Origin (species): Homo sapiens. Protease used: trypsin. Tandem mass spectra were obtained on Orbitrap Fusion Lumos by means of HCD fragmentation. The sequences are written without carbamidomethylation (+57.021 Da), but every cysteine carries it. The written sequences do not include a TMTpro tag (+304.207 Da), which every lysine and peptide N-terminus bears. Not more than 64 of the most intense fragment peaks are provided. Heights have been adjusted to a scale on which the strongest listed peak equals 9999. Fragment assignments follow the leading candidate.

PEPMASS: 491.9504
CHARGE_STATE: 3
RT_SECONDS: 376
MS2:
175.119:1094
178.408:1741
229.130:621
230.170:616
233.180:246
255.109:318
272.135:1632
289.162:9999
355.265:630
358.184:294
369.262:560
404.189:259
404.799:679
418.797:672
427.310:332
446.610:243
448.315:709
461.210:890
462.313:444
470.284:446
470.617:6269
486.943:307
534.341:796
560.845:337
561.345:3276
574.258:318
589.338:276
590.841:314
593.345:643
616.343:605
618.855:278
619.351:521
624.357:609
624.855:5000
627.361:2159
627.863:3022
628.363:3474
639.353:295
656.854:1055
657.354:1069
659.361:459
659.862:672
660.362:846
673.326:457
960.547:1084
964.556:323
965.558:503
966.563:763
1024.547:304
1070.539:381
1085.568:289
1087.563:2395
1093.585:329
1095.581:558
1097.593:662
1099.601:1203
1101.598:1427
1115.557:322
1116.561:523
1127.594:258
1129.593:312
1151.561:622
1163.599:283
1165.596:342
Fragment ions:
175.119 → y1 +R
289.162 → y2 +N
404.189 → y3 +D
369.262 → b1^2 +K
418.797 → b2^2 +V
462.313 → b3^2 +S
593.345 → b5^2 +M[+15.9949]D
272.135 → y2-NH3
574.258 → y5-CH4SO
673.326 → y6-CH4SO
470.617 → precursor-CH4SO^3
Top candidate: KVSM[+15.9949]DNR
How sure: 99%
Modified residues: oxidation on M4
Chemical formula: C49[13C]14H110N14[15N]4O19S
Calculated monoisotopic mass: 1472.8266 Da
Error: +1.8 ppm
Explained intensity: 33%
Bond coverage: 6 of 6